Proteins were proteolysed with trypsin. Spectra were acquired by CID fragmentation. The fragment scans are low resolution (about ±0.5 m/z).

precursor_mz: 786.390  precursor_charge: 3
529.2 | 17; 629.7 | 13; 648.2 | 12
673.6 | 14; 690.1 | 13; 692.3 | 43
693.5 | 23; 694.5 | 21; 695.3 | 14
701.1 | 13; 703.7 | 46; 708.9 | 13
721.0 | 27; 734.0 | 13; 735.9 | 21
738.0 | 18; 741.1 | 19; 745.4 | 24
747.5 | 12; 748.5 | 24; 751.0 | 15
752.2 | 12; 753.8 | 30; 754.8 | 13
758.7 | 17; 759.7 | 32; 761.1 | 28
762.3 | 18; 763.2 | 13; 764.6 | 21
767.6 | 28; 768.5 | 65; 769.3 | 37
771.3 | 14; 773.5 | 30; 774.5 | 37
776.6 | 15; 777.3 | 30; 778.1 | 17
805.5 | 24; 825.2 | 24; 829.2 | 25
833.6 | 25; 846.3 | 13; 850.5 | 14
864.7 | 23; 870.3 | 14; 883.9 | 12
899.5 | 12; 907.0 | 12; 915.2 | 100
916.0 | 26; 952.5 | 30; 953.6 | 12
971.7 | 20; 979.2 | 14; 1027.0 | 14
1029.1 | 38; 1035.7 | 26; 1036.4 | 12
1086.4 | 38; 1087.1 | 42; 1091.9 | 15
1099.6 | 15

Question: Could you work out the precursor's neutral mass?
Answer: Subtract 1.00728 from the m/z and multiply the result by 3: 2356.148 Da.

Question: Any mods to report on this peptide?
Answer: No, none.

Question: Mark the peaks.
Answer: 692.3 (y5), 805.5 (y6 +L), 952.5 (y7 +F), 1099.6 (y8 +F), 764.6 (y11++ +HYQ), 829.2 (y12++ +E), 864.7 (y13++ +A), 971.7 (y15++ +LT), 1029.1 (y16++ +D), 1086.4 (y17++ +D), 629.7 (b11++), 703.7 (b12++ +F), 777.3 (b13++ +F), 833.6 (b14++ +L), 979.2 (b16++ +YQ), 1035.7 (b17++ +L), 1091.9 (b18++ +L), 529.2 (y4 or b5), 915.2 (y14++ or b15++), 693.5 (y5 13C), 953.6 (y7 13C)

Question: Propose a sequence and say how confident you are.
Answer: ANDDLTAEHYQFFLYQLLR, 95%; else ANDDLTPEHHQFFLYQLLR, 5%